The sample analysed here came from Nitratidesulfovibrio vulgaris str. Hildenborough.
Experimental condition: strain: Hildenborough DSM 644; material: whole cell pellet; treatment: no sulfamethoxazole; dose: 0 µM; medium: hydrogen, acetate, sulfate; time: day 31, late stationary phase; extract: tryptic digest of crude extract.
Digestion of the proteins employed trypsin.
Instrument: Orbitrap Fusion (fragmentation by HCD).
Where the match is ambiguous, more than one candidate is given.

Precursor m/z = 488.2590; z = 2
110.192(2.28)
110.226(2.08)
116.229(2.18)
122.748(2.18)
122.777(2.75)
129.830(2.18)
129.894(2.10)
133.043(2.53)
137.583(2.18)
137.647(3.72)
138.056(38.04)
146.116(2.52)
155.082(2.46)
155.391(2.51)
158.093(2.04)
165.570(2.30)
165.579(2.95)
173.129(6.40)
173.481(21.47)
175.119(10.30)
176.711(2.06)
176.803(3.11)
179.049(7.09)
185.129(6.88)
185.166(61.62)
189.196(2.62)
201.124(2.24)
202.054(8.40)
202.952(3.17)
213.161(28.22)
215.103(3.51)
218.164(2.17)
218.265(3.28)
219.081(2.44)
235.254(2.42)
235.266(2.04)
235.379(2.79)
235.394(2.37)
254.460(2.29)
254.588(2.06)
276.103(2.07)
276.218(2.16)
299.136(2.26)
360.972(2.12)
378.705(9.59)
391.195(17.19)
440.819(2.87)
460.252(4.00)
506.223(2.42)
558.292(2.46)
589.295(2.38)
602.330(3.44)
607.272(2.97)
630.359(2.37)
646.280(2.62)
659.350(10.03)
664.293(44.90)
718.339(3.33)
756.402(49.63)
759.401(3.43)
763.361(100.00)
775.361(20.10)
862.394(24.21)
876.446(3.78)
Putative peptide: VIVGTDSER - firm, 99%
PTMs: none | Formula: C40H70N12O16 | Explained intensity: 47% | Bond coverage: 7 of 8 | From protein: UDP-glucose 6-dehydrogenase (ugd, Q72AT3) | Location: 171-179 | Precursor neutral mass: 974.503 Da
Peaks accounted for:
175.12  y1
391.20  y3
506.22  y4
607.27  y5
664.29  y6
763.36  y7
876.45  y8
213.16  b2
158.09  y1-17
646.28  y6-18
185.17  a2